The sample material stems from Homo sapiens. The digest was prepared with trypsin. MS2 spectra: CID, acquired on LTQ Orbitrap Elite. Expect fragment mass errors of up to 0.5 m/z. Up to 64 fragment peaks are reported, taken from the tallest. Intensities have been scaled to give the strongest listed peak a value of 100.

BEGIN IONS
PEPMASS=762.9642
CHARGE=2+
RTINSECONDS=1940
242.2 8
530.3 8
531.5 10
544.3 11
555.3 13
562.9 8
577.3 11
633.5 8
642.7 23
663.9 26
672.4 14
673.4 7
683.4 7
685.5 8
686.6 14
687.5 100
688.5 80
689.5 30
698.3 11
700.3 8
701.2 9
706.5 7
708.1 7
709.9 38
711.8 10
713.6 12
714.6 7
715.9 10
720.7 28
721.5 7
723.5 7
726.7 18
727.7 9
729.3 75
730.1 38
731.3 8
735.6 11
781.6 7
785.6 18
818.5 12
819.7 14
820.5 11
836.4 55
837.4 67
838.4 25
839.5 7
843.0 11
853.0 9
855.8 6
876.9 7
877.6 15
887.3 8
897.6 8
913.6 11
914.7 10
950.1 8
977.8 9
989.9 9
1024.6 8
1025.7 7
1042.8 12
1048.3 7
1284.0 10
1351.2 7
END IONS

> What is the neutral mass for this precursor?
1523.914 Da, where the mass equals 2 times (m/z − 1.00728).

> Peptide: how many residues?
The peptide is 12 residues long.

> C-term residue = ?
It is arginine (R).

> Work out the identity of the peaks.
544.3 y4
672.4 y5
785.6 y6
913.6 y7
1042.8 y8
1284.0 y10
642.7 y10++
706.5 y11++
242.2 b2
1024.6 y8-H2O
633.5 y10-H2O++
723.5 b6-NH3
673.4 y5 isotope

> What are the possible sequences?
#1 IQIQEKLQQLKR | almost certain, 99%

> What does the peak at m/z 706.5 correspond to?
The signal at m/z 706.5 corresponds to y11++, namely the last 11 residues (QIQEKLQQLKR), charge 2+.

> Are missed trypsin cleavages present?
2; cleavage was missed after K6 and K11.

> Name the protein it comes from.
Apolipoprotein B-100 (APOB, P04114), residues 2260 to 2271.